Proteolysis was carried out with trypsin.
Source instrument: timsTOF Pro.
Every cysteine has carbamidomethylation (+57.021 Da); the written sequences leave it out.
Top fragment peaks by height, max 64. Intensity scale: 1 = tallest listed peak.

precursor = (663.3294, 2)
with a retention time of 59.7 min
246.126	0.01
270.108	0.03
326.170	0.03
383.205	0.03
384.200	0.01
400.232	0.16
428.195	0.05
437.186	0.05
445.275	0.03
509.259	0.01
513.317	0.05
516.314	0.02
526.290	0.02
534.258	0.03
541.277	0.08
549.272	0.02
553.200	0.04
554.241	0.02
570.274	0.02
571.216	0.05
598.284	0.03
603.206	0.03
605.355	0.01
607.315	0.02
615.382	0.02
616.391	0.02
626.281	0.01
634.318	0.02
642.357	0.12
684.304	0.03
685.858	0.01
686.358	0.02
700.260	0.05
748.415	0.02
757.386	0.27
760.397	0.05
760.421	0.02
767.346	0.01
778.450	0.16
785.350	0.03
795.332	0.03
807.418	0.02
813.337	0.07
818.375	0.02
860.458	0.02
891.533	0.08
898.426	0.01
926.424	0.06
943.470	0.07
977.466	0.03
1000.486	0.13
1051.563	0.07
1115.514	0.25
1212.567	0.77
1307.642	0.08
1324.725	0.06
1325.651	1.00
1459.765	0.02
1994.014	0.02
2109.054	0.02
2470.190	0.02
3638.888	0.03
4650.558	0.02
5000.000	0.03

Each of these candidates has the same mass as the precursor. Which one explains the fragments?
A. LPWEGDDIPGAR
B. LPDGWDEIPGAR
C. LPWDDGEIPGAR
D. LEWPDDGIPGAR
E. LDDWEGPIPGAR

B

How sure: 0.99
Assigned peaks: 1325.651 is p; 1212.567 is y11; 757.386 is y7; 1115.514 is y10; 400.232 is y4; 1000.486 is y9; 642.357 is y6; 943.470 is y8; 813.337 is b7; 926.424 is b8; 513.317 is y5; 700.260 is PDGWDE internal; 571.216 is PDGWD internal; 326.170 is b3; 684.304 is b6; 785.350 is a7; 270.108 is PDG internal; 383.205 is y4-NH3; 598.284 is y11-NH3 2+; 795.332 is b7-H2O